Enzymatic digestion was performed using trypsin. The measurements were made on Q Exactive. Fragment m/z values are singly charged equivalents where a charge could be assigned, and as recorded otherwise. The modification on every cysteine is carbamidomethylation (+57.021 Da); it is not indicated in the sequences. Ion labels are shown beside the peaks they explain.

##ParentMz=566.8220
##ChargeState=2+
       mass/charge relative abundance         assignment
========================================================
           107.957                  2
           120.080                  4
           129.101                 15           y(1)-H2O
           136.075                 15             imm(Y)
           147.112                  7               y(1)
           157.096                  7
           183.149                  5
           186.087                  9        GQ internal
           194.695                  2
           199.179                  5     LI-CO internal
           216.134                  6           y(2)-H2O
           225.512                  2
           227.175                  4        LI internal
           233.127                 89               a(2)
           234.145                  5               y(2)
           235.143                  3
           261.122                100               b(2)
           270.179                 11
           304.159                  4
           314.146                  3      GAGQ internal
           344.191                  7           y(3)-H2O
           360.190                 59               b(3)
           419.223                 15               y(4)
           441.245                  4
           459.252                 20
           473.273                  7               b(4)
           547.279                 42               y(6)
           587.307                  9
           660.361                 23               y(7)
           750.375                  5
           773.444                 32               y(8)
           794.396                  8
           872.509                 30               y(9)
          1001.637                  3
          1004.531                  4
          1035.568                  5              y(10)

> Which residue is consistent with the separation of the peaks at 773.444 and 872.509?
With a residue mass of 99.068, valine (V) matches the gap of 99.065.

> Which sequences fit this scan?
PYVLIGAGQSK (very high)